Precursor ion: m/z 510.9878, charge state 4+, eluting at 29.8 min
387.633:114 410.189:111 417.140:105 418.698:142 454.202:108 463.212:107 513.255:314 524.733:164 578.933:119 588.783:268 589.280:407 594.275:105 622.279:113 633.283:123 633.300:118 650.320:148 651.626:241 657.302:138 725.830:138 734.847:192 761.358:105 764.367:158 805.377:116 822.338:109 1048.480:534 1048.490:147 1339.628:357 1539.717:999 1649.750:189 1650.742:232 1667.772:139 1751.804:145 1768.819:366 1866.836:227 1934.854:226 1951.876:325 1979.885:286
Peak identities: y_4 513.255; y_5 +H 650.320; y_6^2 +W 418.698; y_8 +PD 1048.480; y_8^2 524.733; y_9^2 +K 588.783; y_10 +Y 1339.628; y_11^2 +E 734.847; y_12 +A 1539.717; y_13 +Q 1667.772; y_14 +T 1768.819; y_16^3 +SN 657.302; b_16 1866.836; y_5-17 633.283; y_6-17^2 410.189; y_11-18^2 725.830; y_12-18^2 761.358; y_13-18 1649.750; y_13-17 1650.742; y_14-17 1751.804; y_16-18 1951.876; b_11-18^2 594.275
Peptide: ASNTQAEYKPDWHHSNR [99%]
Mods: none
Elemental formula: C87H125N29O29
Calculated monoisotopic mass: 2039.9198 Da
Matched intensity: 69%
Backbone bonds with an ion: 12 of 16
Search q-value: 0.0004
Order not shown by the fragments: S2-N3, P10-D11, H14-N16

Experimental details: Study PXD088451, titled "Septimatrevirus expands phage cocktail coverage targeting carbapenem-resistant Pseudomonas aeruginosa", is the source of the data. Septimatrevirus and Pbunavirus phages were isolated and characterized for host range against carbapenem-resistant Pseudomonas aeruginosa, cytotoxicity and cocktail stability. Proteomics was used to characterize a purified phage preparation (virion proteins); a single run is deposited. Digestion was done with trypsin. MS/MS acquired on timsTOF HT.